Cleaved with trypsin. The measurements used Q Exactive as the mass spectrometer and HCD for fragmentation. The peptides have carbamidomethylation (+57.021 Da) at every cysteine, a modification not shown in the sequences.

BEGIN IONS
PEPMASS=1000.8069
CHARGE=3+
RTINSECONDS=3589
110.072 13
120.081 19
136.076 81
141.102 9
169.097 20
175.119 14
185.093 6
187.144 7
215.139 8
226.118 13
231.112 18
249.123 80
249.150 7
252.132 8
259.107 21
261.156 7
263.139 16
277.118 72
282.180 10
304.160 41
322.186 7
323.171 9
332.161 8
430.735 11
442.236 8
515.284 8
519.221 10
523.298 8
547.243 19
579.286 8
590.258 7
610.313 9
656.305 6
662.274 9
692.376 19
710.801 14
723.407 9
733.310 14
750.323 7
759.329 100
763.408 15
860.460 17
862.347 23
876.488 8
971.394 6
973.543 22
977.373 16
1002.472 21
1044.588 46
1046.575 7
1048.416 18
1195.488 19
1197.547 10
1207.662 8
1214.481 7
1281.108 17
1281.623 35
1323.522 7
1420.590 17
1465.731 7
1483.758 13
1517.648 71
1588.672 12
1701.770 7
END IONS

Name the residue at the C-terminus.
R (arginine).

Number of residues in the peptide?
Peptide length = 26 residues.

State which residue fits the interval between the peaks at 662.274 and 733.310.
The spacing of 71.036 matches alanine (A), whose residue mass is 71.037.

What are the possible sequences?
{"EFYPALAEQLHLAPPQFADEADQDER": "very strong"}

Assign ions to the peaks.
110.07 -> H immonium, 120.08 -> F immonium, 136.08 -> Y immonium, 141.10 -> int. PA-28, 169.10 -> int. PA, 175.12 -> y1, 226.12 -> int. PQ, 249.12 -> a2, 259.11 -> b2-18, 277.12 -> b2, 282.18 -> int. PAL, 304.16 -> y2, 322.19 -> int. HLA, 323.17 -> int. PPQ, 332.16 -> int. YPA, 519.22 -> b4-18, 547.24 -> y4, 590.26 -> b5-18, 656.31 -> int. PPQFAD, 662.27 -> y5, 710.80 -> y12(2+), 733.31 -> y6, 750.32 -> y13-18(2+), 759.33 -> y13(2+), 862.35 -> y7, 977.37 -> y8, 1048.42 -> y9, 1195.49 -> y10, 1281.11 -> y23(2+), 1281.62 -> b11-18, 1323.52 -> y11, 1420.59 -> y12, 1465.73 -> b13-18, 1483.76 -> b13, 1517.65 -> y13, 1588.67 -> y14, 1701.77 -> y15